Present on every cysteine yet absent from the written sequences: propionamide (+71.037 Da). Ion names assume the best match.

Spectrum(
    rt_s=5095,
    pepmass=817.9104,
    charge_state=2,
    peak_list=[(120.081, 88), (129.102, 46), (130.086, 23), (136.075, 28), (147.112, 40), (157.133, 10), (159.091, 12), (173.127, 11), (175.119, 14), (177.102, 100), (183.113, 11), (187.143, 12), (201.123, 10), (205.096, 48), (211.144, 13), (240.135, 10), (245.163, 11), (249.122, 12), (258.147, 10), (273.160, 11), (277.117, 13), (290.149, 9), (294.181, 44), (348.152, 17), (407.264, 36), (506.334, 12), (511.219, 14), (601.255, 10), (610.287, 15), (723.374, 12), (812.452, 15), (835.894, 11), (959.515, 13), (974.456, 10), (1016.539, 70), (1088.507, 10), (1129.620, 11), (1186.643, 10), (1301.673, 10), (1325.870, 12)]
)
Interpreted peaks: y1 +K 147.112 | y2 +F 294.181 | y3 +I 407.264 | y4 +V 506.334 | y6 +E[+14.0157]Y 812.452 | y7 +F 959.515 | y8 +G 1016.539 | y9 +L 1129.620 | y10 +G 1186.643 | y11 +D 1301.673 | b2 +GF 205.096 | y1-H2O 129.102 | y1-NH3 130.086 | b6-H2O 601.255 | a2 177.102 | FE-CO internal 249.122 | FE internal 277.117 | GFE[+14.0157] internal 348.152 | GFE[+14.0157]Y internal 511.219 | imm. F 120.081 | imm. Y 136.075
First choice: GFEDGLGFE[+14.0157]YVIFK
Chance of being right: 0.90
Precursor mass error: +2.1 ppm | Matched intensity: 75% | Bond coverage: 11 of 13 | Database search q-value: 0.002 | Protein's organism: Bos taurus | Measured neutral mass: 1633.806 Da

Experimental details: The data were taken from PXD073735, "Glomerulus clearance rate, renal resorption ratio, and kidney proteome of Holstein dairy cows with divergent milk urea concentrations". Species: Bos taurus. Experimental condition: strain: German Holstein; material: kidney cortex and medulla; medium: total mixed ration, 15% crude protein. Protease used: trypsin. Instrument for these spectra: Q Exactive HF.